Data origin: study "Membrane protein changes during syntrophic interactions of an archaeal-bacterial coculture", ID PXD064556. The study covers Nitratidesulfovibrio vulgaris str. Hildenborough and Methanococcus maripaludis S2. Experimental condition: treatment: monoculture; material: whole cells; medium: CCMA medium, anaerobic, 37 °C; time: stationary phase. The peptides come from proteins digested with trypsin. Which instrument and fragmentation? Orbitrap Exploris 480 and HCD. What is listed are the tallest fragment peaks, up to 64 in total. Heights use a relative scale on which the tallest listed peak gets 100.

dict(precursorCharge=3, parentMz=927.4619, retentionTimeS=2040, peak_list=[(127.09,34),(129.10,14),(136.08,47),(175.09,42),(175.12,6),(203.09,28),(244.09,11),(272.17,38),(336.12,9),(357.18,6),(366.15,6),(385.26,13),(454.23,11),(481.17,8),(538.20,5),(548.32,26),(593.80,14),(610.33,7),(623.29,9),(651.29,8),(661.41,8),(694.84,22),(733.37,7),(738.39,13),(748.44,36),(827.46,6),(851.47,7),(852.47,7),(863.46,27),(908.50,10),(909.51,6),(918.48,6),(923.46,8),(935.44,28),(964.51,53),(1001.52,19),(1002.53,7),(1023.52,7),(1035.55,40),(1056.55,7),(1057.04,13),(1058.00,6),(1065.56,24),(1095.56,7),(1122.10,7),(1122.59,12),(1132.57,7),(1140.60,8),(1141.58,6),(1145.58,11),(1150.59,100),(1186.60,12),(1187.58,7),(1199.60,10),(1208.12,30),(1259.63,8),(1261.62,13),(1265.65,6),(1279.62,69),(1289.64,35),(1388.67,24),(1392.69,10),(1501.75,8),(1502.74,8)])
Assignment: AMYDGIQRPLNEIEN(+0.98)ATDSIYIPR
P(correct): 98%
Modified residues: deamidation on N15
Molecular formula: C121H190N32O41S
Monoisotopic mass: 2779.3487 Da
Precursor error: +5.5 ppm
Share of listed intensity explained: 82%
Bond coverage: 21 of 23
Measured neutral mass: 2779.364 Da
Order not fixed by the main ion series: A1-M2, P9-L10
Peaks accounted for: 175.12 (y1) | 272.17 (y2) | 385.26 (y3) | 548.32 (y4) | 661.41 (y5) | 748.44 (y6) | 863.46 (y7) | 964.51 (y8) | 1035.55 (y9) | 1150.59 (y10) | 1279.62 (y11) | 1392.69 (y12) | 923.46 (y16++) | 1001.52 (y17++) | 1065.56 (y18++) | 1122.10 (y19++) | 1208.12 (y21++) | 1289.64 (y22++) | 203.09 (b2) | 366.15 (b3) | 481.17 (b4) | 538.20 (b5) | 651.29 (b6) | 935.44 (b8) | 1145.58 (b10) | 1259.63 (b11) | 1388.67 (b12) | 694.84 (b12++) | 1501.75 (b13) | 1132.57 (y10-H2O) | 1261.62 (y11-H2O) | 1056.55 (y18-H2O++) | 1057.04 (y18-NH3++) | 1141.58 (y20-H2O++) | 1199.60 (y21-NH3++) | 175.09 (a2) | 623.29 (a6) | 244.09 (internal NE) | 336.12 (internal YDG) | 357.18 (internal LNE) | 454.23 (internal PLNE) | 136.08 (immonium Y) | 1502.74 (b13 13C)